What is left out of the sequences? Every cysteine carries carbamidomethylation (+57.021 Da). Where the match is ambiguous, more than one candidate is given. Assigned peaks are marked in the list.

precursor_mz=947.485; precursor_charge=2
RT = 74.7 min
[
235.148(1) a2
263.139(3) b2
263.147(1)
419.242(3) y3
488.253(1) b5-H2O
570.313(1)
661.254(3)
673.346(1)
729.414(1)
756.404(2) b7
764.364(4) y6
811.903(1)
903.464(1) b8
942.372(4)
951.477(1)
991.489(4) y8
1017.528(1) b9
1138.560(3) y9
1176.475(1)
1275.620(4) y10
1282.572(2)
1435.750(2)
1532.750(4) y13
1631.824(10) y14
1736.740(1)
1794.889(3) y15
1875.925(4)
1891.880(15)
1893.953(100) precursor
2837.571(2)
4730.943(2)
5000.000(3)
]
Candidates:
  VYVGSLHFNITEDMLR (0.99)
PTMs: none
Formula: C85H132N22O25S
Explained intensity: 76%
Cleavages seen: 9 of 15
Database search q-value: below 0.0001
Precursor neutral mass: 1892.955 Da
Order taken from the database: G4-L6, T11-D13, M14-R16

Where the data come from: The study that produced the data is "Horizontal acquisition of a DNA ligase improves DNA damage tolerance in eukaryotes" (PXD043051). Organism of origin: Adineta vaga. Conditions of this sample: material: whole animal soluble protein extract. Proteins were cut into peptides with trypsin. MS used: timsTOF Pro.